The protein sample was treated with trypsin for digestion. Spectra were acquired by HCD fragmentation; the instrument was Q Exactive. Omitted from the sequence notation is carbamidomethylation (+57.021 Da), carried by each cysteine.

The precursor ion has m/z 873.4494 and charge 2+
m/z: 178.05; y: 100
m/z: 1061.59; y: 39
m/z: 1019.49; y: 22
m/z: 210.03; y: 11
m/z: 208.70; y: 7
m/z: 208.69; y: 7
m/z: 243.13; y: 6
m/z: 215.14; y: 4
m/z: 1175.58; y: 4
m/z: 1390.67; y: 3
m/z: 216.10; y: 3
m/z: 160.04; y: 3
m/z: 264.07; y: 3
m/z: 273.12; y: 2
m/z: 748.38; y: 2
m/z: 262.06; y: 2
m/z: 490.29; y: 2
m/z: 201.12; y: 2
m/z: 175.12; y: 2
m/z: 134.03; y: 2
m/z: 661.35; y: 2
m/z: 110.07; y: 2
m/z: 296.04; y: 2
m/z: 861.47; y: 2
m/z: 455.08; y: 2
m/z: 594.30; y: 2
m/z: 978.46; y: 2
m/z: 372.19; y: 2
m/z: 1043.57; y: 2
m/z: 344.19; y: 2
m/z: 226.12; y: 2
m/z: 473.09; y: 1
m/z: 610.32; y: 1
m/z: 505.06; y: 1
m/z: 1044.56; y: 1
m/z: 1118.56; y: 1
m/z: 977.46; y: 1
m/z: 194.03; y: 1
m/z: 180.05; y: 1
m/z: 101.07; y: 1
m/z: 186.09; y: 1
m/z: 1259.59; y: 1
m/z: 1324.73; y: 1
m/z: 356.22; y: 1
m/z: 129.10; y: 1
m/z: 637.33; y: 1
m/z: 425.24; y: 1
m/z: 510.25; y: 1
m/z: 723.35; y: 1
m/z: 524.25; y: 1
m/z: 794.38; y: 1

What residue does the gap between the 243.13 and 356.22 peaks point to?
The gap comes to 113.09. The residue that fits is leucine or isoleucine (L/I), residue mass 113.08.

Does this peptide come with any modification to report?
Negative.

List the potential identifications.
ELISQGVPQAEQYQR
Assignment confidence: very strong, 99%

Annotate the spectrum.
101.07 [immonium Q], 175.12 [y1], 215.14 [a2], 243.13 [b2], 356.22 [b3], 425.24 [b4-H2O], 510.25 [y8++], 594.30 [y4], 610.32 [b6-H2O], 723.35 [y5], 794.38 [y6], 1019.49 [y8], 1118.56 [y9], 1175.58 [y10], 1390.67 [y12]